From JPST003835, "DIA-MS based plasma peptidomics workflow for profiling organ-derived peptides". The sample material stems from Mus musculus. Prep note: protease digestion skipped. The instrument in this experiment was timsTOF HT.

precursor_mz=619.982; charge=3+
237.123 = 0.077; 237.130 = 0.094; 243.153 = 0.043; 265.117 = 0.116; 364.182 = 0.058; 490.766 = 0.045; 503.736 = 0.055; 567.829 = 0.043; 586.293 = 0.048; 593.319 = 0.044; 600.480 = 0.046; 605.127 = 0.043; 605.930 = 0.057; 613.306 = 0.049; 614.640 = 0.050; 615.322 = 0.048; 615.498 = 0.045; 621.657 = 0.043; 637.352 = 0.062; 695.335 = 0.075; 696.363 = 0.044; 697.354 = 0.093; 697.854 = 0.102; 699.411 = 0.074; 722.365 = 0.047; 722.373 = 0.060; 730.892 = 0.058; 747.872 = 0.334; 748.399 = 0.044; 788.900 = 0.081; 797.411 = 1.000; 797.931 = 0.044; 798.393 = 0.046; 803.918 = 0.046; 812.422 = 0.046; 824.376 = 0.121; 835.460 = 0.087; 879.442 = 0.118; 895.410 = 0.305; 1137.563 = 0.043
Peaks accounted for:
695.335 y5
824.376 y6
895.410 y7
697.354 y11²⁺
747.872 y12²⁺
797.411 y13²⁺
586.293 y14³⁺
265.117 b2
364.182 b3
593.319 b5
722.373 b6
835.460 b7
503.736 y8-NH3²⁺
788.900 y13-NH3²⁺
237.123 a2
697.854 y11²⁺ 13C
Candidate sequences:
* TYVTKELQAEIRYED (high)
Modifications: none | Share of listed intensity explained: 68% | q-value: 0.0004 | From protein: Protein C19orf12 homolog (Q8WUR0) | Neutral mass: 1856.924 Da